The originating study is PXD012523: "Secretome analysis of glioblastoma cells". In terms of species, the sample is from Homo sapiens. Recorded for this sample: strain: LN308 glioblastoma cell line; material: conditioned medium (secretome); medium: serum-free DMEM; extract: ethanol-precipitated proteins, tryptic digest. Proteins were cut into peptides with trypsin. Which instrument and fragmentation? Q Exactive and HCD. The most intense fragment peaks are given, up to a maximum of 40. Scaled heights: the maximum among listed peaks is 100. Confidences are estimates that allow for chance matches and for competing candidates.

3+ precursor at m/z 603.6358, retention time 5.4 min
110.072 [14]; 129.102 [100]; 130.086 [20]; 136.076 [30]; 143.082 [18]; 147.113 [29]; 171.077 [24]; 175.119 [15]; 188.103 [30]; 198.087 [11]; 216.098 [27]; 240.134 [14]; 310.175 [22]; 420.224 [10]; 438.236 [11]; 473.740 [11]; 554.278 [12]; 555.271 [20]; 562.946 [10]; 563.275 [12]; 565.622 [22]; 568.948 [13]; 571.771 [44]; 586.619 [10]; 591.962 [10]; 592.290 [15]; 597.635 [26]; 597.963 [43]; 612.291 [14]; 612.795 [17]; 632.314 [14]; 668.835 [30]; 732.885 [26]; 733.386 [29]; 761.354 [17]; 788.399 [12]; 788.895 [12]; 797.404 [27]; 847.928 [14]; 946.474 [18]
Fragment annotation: 110.072 [H immonium], 129.102 [y1-H2O], 130.086 [y1-NH3], 136.076 [Y immonium], 147.113 [y1], 188.103 [a2], 198.087 [b2-H2O], 216.098 [b2], 310.175 [y2], 420.224 [y3-H2O], 438.236 [y3], 473.740 [y7^2], 555.271 [y8^2], 565.622 [y13^3], 597.635 [precursor-H2O^3], 597.963 [precursor-NH3^3], 612.291 [y9^2], 612.795 [y9^2+i], 632.314 [y4], 668.835 [y10^2], 732.885 [y11^2], 733.386 [y11^2+i], 761.354 [y5], 788.399 [y12-H2O^2], 788.895 [y12-NH3^2], 797.404 [y12^2], 847.928 [y13^2], 946.474 [y7]
Best candidate: NTEKLNYGKEH[Carbamidomethyl]QYK (prob. 0.90)
Molecular formula: C79H121N23O26
Calculated monoisotopic mass: 1807.8853 Da
Precursor error: +0.1 ppm
Matched intensity: 77%
Bond coverage: 12 of 13
Neutral mass: 1807.886 Da